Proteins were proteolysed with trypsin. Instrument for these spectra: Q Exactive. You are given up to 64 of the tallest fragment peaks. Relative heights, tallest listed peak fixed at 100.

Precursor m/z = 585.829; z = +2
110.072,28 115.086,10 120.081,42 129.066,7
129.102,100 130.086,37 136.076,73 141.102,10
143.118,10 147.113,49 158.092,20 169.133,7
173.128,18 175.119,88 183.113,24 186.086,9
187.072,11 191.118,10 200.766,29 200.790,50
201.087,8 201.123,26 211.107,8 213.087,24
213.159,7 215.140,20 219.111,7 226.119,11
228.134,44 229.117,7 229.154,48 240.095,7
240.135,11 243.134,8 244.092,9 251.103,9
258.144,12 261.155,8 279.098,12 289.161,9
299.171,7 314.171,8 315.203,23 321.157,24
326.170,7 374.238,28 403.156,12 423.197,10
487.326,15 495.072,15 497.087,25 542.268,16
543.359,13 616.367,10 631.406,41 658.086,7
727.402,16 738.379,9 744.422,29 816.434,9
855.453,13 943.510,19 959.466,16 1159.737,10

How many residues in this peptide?
Residue count: 11.

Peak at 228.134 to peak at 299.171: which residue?
Gap 71.037: alanine (A), residue mass 71.037.

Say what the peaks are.
147.113 -> y1, 374.238 -> y4, 487.326 -> y5, 616.367 -> y6, 744.422 -> y7, 943.510 -> y9, 228.134 -> b2, 299.171 -> b3, 129.102 -> y1-H2O, 130.086 -> y1-NH3, 727.402 -> y7-NH3, 855.453 -> y8-NH3, 211.107 -> b2-NH3

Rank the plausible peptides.
LNAQQELGGIK, high, 99%

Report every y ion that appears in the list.
y1, y4, y5, y6, y7 and y9.

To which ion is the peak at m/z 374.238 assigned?
The m/z 374.238 peak is y4, meaning the last 4 residues (GGIK), charge 1+.

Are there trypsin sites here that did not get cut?
Zero.

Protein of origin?
Phospholipase A-2-activating protein (LOC409219, A0A7M7GWM3), residues 336 to 346.